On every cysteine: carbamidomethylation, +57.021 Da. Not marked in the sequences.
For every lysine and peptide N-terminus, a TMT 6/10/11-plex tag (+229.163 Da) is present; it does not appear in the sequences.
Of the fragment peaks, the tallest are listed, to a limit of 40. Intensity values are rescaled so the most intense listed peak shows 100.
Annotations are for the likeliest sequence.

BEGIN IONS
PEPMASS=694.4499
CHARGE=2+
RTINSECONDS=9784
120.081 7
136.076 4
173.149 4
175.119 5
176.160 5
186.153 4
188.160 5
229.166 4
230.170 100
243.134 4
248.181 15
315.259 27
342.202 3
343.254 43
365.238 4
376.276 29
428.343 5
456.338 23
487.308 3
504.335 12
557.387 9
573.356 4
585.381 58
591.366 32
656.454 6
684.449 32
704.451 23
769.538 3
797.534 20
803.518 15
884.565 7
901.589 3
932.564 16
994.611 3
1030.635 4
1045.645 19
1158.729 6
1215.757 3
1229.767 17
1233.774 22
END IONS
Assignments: y1 = 376.276, y2 = 504.335, y3 = 591.366, y4 = 704.451, y5 = 803.518, y6 = 932.564, y7 = 1045.645, b1 = 343.254, b2 = 456.338, b3 = 585.381, b4 = 684.449, b5 = 797.534, b6 = 884.565, y2-NH3 = 487.308, y3-H2O = 573.356, b7-H2O = 994.611, a1 = 315.259, a2 = 428.343, a3 = 557.387, a4 = 656.454, a5 = 769.538, LE internal = 243.134, LEV internal = 342.202, tag ion = 230.170
First choice: LLEVLSQK (very high, 99%)
Modified residues: only the fixed ones
Formula: C58[13C]8H116N12[15N]2O17
Theoretical neutral mass: 1386.8852 Da
Share of listed intensity explained: 82%
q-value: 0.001
Observed mass: 1386.885 Da
Order not fixed by the main ion series: none

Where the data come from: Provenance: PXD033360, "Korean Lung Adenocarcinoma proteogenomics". The sample was taken from Homo sapiens. Experimental condition: material: lung tissue; clinical group: never-smoker lung adenocarcinoma without EGFR or ALK alteration; extract: tryptic peptides, high-pH reversed-phase fraction, global proteome; fraction: 1. Protease used: trypsin. The instrument in this experiment was Q Exactive; ions were fragmented by HCD.